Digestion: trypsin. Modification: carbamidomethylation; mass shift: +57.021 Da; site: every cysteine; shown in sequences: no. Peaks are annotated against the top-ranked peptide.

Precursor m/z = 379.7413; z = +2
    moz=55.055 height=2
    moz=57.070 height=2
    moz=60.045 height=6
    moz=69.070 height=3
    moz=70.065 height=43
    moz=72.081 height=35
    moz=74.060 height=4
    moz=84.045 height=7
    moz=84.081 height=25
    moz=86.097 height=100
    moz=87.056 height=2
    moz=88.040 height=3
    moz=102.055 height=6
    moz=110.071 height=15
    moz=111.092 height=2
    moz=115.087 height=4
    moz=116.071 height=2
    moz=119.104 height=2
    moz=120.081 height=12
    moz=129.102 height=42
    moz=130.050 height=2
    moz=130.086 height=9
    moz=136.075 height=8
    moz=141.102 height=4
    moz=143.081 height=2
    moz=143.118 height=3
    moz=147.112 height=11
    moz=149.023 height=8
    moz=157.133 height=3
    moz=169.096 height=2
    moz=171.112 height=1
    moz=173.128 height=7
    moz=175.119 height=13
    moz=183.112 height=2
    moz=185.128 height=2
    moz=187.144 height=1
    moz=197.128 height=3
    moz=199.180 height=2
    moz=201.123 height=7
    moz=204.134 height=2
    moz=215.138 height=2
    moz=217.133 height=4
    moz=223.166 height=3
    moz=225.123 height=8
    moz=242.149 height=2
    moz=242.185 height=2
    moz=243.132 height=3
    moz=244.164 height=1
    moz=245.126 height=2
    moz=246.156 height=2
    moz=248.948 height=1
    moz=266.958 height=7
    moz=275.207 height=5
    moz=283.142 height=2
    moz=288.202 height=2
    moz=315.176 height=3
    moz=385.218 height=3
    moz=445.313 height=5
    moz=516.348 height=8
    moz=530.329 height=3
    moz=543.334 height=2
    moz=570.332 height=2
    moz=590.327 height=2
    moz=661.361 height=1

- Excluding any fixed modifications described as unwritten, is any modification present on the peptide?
  Yes, the peptide bears acetylation on the N-terminus.

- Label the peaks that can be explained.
  y1 (147.112), y2 (275.207), y4 (445.313), y5 (516.348), b1 (130.050), b2 (243.132), y1-H2O (129.102), y1-NH3 (130.086), b2-H2O (225.123), a1 (102.055), a2 (215.138), internal-LAG (242.149), immonium S (60.045), immonium K-NH3 (84.081), immonium L/I (86.097)

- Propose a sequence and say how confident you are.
  (+42.01)-SLAGLKK
Confidence: 99%

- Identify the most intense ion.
  m/z 86.097 is due to immonium L/I, that is, the immonium ion of leucine or isoleucine.

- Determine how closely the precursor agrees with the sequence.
  The mass error is -2.3 ppm, as the calculated m/z is 379.7422.

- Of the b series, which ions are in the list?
  b1 and b2.

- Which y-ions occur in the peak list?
  y1, y2, y4 and y5.